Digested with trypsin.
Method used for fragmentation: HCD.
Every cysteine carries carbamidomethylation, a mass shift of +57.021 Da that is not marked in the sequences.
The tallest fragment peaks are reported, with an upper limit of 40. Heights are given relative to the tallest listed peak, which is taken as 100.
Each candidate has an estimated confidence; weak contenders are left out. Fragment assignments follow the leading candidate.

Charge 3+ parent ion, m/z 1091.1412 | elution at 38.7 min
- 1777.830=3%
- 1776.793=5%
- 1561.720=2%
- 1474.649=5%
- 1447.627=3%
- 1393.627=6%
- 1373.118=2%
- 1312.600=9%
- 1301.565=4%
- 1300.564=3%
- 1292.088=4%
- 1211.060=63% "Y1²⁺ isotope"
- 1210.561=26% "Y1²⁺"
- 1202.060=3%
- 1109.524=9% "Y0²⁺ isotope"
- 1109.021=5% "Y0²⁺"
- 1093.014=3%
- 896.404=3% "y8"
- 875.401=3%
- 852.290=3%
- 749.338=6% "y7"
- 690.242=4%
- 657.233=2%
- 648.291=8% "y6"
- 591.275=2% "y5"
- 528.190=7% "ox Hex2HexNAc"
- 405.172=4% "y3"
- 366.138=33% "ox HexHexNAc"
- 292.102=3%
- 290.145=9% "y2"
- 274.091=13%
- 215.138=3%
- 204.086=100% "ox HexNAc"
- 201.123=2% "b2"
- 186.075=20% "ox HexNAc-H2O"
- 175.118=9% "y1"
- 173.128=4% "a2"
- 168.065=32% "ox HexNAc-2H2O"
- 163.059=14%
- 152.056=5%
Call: SLGSGGSVSQLFSNFTGSVDDR plus an N-glycan near 1054 Da; its composition is open 0.90